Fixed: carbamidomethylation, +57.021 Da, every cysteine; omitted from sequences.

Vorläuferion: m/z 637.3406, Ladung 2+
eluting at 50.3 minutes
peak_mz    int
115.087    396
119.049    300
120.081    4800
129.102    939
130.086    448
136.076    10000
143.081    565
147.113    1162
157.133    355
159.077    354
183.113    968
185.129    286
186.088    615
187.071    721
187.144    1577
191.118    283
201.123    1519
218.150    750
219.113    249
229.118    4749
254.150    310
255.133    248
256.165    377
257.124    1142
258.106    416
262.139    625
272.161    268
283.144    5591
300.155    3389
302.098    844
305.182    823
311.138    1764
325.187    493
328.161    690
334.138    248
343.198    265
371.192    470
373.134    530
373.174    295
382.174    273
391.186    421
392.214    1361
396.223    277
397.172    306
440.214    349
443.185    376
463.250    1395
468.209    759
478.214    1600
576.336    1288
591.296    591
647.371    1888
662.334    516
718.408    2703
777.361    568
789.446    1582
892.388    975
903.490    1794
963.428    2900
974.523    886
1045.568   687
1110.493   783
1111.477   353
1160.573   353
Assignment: LDAANAAALASSAK
Reliability: 0.99
Modifications: none; Theoretical neutral mass: 1272.6674 Da; Error: -0.6 ppm; Intensity explained: 42%; Bond coverage: 12 of 13
Peak labels:
129.102 → y1-18
130.086 → y1-17
147.113 → y1
201.123 → a2
218.150 → y2
229.118 → b2
256.165 → int(AAL)
257.124 → int(AAN)
258.106 → int(DAA)
272.161 → a3
300.155 → b3
305.182 → y3
328.161 → int(AANA)
343.198 → a4
371.192 → b4
392.214 → y4
463.250 → y5
468.209 → b5-17
576.336 → y6
647.371 → y7
718.408 → y8
789.446 → y9
903.490 → y10
974.523 → y11
1045.568 → y12
Probable second peptide in the scan: YFADDALSEDK/2 at m/z 637.28, with y2 262.139, b2 311.138, b3 382.174, y4 478.214, y5 591.296, y6 662.334, y7 777.361, y8 892.388, y9 963.428, y10 1110.493

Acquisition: The sample: organism: Mycobacterium smegmatis; material: cell lysate immunoprecipitate; treatment: anti-FLAG pull-down; time: 12 h growth. Proteins were digested with trypsin. The mass spectrometer used was orbitrap, with HCD as the fragmentation method.